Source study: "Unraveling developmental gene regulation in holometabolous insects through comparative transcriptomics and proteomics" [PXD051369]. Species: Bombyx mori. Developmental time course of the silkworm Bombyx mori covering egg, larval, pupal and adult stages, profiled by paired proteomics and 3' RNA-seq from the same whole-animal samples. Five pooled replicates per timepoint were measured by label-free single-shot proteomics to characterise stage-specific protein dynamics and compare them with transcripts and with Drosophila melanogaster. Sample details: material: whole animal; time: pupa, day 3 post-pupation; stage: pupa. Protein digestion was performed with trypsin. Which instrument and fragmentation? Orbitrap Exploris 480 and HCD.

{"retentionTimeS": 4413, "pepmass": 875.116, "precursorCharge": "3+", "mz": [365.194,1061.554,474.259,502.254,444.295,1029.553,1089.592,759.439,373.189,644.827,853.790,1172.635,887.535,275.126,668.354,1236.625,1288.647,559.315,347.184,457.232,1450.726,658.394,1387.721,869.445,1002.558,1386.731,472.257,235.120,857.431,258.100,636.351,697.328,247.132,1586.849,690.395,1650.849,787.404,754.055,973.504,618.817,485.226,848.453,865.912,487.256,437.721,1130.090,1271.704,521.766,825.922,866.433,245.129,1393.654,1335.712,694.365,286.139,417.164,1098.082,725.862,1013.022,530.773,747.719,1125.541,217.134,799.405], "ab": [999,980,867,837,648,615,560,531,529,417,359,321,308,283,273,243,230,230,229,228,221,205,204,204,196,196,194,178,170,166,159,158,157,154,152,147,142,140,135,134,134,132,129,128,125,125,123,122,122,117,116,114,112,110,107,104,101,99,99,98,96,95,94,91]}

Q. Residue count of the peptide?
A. Length: 23 residues.

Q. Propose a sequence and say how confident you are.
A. LNHHPFQVSIDVM[+15.9949]SDKTVDAVVR (99%)

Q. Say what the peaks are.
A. 365.19 [b(3)], 1061.55 [y(19)^2+], 474.26 [a(4)], 502.25 [b(4)], 444.30 [y(4)], 1029.55 [y(19)-CH4SO^2+], 1089.59 [y(10)], 759.44 [y(7)], 373.19 [internal-PFQ], 644.83 [b(11)^2+], 853.79 [parent-CH4SO^3+], 1172.64 [y(11)-CH4SO], 887.54 [y(8)], 275.13 [internal-HH], 668.35 [y(12)^2+], 1236.63 [y(11)], 1288.65 [b(11)], 559.32 [y(5)], 347.18 [b(3)-H2O], 1450.73 [y(13)], 658.39 [y(6)], 1387.72 [b(12)], 869.45 [parent-NH3^3+], 1002.56 [y(9)], 1386.73 [y(13)-CH4SO], 472.26 [internal-PFQV], 235.12 [internal-HP], 636.35 [y(12)-CH4SO^2+], 247.13 [internal-HH-CO], 1586.85 [y(15)-CH4SO], 1650.85 [y(15)], 973.50 [b(8)], 618.82 [y(11)^2+], 485.23 [b(4)-NH3], 487.26 [b(8)^2+], 437.72 [b(7)^2+], 1130.09 [y(20)^2+], 1271.70 [y(12)-CH4SO], 521.77 [b(9)-H2O^2+], 825.92 [y(15)^2+], 245.13 [internal-PF], 1335.71 [y(12)], 694.37 [b(12)^2+], 286.14 [internal-VDA], 1098.08 [y(20)-CH4SO^2+], 725.86 [y(13)^2+], 1013.02 [y(18)^2+], 530.77 [b(9)^2+], 217.13 [internal-PF-CO], 799.41 [y(21)^3+]